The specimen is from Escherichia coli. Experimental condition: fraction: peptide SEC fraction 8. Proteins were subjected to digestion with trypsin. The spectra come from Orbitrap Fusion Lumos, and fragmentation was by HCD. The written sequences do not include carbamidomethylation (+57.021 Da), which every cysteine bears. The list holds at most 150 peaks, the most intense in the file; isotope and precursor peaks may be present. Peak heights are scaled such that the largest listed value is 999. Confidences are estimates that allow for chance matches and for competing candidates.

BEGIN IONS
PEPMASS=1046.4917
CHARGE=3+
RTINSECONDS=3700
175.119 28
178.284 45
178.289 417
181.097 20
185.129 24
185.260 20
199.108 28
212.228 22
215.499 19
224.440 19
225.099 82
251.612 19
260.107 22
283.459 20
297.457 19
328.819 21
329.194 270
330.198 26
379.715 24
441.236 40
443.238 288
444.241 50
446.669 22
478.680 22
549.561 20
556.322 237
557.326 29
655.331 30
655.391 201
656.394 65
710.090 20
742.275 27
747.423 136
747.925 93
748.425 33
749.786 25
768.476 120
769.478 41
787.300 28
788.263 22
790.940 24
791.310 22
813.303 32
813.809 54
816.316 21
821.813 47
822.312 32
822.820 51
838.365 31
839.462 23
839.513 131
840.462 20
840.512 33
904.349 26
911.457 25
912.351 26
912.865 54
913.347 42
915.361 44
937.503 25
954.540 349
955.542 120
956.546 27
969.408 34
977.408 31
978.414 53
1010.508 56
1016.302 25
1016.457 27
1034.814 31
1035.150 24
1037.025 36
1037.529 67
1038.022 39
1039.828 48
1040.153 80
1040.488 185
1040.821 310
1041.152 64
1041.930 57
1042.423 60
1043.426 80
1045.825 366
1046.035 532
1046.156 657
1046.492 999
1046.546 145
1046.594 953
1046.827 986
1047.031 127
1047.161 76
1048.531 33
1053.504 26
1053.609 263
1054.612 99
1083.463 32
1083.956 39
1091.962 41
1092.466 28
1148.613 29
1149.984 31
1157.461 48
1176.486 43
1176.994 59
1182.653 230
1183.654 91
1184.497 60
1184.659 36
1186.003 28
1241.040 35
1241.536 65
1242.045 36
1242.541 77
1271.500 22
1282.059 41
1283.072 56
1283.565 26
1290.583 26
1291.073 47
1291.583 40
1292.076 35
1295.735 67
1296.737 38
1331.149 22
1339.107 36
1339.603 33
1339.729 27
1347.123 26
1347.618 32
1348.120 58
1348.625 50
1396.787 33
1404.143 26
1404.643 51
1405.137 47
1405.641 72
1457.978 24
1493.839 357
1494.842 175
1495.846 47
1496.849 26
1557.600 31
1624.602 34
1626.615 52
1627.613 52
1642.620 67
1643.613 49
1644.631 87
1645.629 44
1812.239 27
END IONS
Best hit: SHW[+31.9898]SEQQQNNDNGSPTLEVDALVLNPGR
P(correct): 0.85
Next best: none of these (prob. 0.15)
Mods: dioxidation on W3; Formula: C130H201N41O50; Precursor error: +2.8 ppm; Share of listed intensity explained: 58%; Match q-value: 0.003; From protein: Transcriptional regulatory protein CpxR (cpxR, P0AE89); Position in protein: 118-145; Protein's organism: Escherichia coli; Order not fixed by the main ion series: S1-H2, W3-Q6, D11-G13, P26-G27
Annotated peaks: y1 175.12, y3 329.19, y4 443.24, y5 556.32, y6 655.39, y7 768.48, y8 839.51, y9 954.54, y10 1053.61, y11 1182.65, y12 1295.74, y13 1396.79, y14 1493.84, y14 2+ 747.42, y15 2+ 790.94, b2 225.10, b6 787.30, b7 915.36, b8 1043.43, b9 1157.46, b10 1271.50, b13 1557.60, b14 1644.63, b14 2+ 822.82, b17 2+ 978.41, b20 2+ 1149.98, b24 2+ 1348.12, b12-NH3 2+ 742.28, b14-H2O 1626.62, b14-H2O 2+ 813.81, b16-H2O 2+ 912.87, b17-H2O 2+ 969.41, b19-H2O 2+ 1083.46, b21-H2O 2+ 1176.49, b23-NH3 2+ 1283.07, b24-H2O 2+ 1339.11, prec-H2O 3+ 1040.49, prec 3+ 1046.49, int(PT-H2O) 181.10, int(AL) 185.13, int(PT) 199.11, int(PTLE) 441.24, int(PTLEVD) 655.33, y3 M+1 330.20, y4 M+1 444.24, y5 M+1 557.33, y6 M+1 656.39, y14 2+ M+1 747.93, y14 2+ M+2 748.43, y7 M+1 769.48, y8 M+1 840.51, y9 M+1 955.54, y9 M+2 956.55, prec-H2O 3+ M+1 1040.82, prec-H2O 3+ M+2 1041.15, prec 3+ M+1 1046.83, prec 3+ M+2 1047.16, y10 M+1 1054.61, b19-H2O 2+ M+1 1083.96, b21-H2O 2+ M+1 1176.99, y11 M+1 1183.65, y11 M+2 1184.66, b23-NH3 2+ M+1 1283.57, y12 M+1 1296.74, b24-H2O 2+ M+1 1339.60, b24 2+ M+1 1348.63, y14 M+1 1494.84, y14 M+2 1495.85, y14 M+3 1496.85, b14-H2O M+1 1627.61, b14 M+1 1645.63